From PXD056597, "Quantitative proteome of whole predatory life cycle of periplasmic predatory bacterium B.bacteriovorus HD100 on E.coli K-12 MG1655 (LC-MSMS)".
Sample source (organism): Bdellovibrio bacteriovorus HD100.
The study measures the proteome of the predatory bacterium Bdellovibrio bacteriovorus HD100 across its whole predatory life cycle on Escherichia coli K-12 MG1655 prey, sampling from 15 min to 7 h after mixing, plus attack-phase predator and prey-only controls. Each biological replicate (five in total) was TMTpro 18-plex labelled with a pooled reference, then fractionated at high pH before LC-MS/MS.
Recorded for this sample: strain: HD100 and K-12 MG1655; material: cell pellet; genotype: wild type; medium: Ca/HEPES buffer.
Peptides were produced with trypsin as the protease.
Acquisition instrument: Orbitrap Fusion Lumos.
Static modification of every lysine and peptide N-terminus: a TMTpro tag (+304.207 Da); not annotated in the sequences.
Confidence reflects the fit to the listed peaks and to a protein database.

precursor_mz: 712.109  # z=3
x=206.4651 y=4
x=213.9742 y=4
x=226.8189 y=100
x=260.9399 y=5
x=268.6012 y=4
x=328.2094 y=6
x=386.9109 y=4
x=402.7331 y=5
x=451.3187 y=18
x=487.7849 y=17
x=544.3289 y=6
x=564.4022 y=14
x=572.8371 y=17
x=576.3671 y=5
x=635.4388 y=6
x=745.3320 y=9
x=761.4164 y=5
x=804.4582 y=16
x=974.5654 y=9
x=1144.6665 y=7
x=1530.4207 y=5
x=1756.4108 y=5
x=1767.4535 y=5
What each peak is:
451.32 y1
564.40 y2
576.37 b3
635.44 y3
804.46 b5
974.57 b7
1144.67 b9
Possible peptides:
* IGTPMIGLGLLEAIK (confidence 0.99)
Mods: only the fixed ones
Molecular formula: C86[13C]14H174N18[15N]4O25S
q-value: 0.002
Source protein: Thiol oxidoreductase (Bd0577, Q6MQA2)
Species: Bdellovibrio bacteriovorus
Precursor neutral mass: 2133.305 Da
Stretches of unproven order: I1-T3, P4-M5, I6-G7, L8-G9, L10-E12